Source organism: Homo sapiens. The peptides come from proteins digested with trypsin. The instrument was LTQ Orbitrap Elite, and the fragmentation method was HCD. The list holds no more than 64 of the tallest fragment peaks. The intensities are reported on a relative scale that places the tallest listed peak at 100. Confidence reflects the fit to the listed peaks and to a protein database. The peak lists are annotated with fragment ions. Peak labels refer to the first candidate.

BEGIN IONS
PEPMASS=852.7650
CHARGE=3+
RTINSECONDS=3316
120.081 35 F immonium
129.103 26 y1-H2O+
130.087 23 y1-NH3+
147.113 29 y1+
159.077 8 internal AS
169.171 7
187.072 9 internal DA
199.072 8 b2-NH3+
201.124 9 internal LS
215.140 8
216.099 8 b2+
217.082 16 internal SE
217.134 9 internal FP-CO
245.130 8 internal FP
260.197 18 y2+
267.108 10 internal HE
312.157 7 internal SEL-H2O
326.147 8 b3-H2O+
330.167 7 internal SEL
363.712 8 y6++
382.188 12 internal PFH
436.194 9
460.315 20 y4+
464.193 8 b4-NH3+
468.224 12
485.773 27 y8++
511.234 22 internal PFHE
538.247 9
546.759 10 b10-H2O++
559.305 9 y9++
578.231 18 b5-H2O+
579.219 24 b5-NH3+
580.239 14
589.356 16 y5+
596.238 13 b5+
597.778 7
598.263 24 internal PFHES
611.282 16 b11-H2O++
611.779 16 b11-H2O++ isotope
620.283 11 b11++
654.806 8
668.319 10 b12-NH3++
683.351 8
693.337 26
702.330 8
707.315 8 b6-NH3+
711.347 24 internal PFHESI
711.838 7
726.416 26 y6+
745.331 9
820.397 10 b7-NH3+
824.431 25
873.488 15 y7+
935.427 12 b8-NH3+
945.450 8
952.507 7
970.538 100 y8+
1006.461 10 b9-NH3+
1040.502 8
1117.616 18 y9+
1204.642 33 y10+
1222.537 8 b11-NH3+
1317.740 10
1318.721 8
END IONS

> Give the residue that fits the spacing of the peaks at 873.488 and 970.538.
The separation is 97.050, consistent with proline (P) at residue mass 97.053.

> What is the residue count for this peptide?
The peptide is 22 residues long.

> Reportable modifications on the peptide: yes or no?
Modifications to report: none.

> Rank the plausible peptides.
1. QSQHDKIDASELSFPFHESILK 99%

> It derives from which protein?
Lamina-associated polypeptide 2, isoform alpha (TMPO, P42166), residues 479 to 500.

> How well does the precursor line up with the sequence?
Since the calculated m/z is 852.7625, the error works out to +3.0 ppm.